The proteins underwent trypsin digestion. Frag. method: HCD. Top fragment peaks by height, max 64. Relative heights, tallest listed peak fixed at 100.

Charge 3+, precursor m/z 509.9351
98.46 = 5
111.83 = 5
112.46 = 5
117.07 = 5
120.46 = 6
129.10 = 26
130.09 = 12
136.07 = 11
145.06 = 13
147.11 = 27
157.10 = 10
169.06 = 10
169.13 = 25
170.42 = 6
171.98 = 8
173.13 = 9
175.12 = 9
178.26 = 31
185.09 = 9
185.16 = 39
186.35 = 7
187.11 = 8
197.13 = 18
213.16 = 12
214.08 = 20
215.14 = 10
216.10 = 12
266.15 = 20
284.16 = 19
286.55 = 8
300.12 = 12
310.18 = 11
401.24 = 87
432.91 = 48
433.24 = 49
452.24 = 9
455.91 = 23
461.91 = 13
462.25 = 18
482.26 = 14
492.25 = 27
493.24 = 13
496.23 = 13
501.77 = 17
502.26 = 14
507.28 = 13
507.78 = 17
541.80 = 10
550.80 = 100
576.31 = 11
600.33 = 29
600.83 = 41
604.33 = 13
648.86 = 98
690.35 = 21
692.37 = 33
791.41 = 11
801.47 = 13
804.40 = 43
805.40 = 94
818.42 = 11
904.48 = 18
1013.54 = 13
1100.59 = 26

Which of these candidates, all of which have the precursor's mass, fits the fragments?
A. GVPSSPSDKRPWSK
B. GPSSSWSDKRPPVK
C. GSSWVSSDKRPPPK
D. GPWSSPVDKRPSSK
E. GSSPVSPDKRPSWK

Choice E (GSSPVSPDKRPSWK).

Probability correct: 0.99
Fragment annotation: 147.11 is y1 | 801.47 is y6 | 401.24 is y6^2 | 1013.54 is y8 | 507.28 is y8^2 | 1100.59 is y9 | 550.80 is y9^2 | 600.33 is y10^2 | 648.86 is y11^2 | 432.91 is y11^3 | 692.37 is y12^2 | 145.06 is b2 | 129.10 is y1-H2O | 130.09 is y1-NH3 | 541.80 is y9-H2O^2 | 214.08 is b3-H2O | 117.07 is a2 | 266.15 is internal-SPV-H2O | 284.16 is internal-SPV | 300.12 is internal-SPD | 433.24 is y11^3+i | 600.83 is y10^2+i